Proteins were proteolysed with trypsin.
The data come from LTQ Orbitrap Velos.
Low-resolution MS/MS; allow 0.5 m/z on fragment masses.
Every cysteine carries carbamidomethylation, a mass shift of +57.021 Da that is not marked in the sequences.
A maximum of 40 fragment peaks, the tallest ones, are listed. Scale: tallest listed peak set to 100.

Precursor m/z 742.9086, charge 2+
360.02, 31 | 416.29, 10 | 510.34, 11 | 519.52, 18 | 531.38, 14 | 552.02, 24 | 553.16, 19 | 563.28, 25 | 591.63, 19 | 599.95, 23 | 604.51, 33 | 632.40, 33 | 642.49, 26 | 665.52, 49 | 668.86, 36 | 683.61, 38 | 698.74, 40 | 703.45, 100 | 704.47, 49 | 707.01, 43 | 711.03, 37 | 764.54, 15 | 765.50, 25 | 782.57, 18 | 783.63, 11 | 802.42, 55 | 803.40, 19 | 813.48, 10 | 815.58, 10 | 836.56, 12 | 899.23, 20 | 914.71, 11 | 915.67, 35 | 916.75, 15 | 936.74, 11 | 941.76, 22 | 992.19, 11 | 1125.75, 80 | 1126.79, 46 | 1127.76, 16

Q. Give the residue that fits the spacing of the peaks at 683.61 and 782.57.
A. The gap equals 98.96 and corresponds to valine (V), which has a residue mass of 99.07.

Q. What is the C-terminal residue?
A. Arginine, R.

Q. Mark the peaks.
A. y4 at 416.29; y5 at 531.38; y6 at 632.40; y7 at 703.45; y8 at 802.42; y9 at 915.67; y11 at 1125.75; b4 at 360.02; b7 at 683.61; b8 at 782.57; b7-H2O at 665.52; b8-H2O at 764.54; b8-NH3 at 765.50; b9-NH3 at 836.56; y7 iso1 at 704.47; b8 iso1 at 783.63; y8 iso1 at 803.40; y9 iso1 at 916.75; y11 iso1 at 1126.79

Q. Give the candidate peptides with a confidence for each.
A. SGNTPILVATDVAAR - 0.99